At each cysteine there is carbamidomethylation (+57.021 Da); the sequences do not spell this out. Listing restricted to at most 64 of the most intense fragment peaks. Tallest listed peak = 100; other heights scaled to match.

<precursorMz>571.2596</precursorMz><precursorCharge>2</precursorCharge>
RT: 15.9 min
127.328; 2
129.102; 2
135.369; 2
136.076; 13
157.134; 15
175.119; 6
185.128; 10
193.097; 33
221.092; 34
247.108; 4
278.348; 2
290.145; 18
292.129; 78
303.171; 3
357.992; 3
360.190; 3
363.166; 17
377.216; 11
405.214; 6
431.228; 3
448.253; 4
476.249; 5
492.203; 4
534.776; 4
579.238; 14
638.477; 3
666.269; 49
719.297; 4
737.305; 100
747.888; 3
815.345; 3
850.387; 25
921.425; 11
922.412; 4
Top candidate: GYAIASSSDDR (high)
Modifications: none
Calculated mass: 1140.5047 Da
Error: -0.1 ppm
Bond coverage: 8 of 10
Organism: Homo sapiens
Residues whose order the peaks leave open: G1-Y2, S8-D9
Marked peaks: {"y7": 737.305, "b3": 292.129, "y6": 666.269, "b2": 221.092, "a2": 193.097, "y8": 850.387, "y2": 290.145, "AI-28 internal": 157.134, "y5": 579.238, "Y immonium": 136.076, "a4": 377.216, "y9": 921.425, "AI internal": 185.128, "y1": 175.119, "b4": 405.214, "b5": 476.249, "y4": 492.203, "a5": 448.253, "y7-18": 719.297}

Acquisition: The analysed material came from Homo sapiens. Precursor fragmentation: HCD.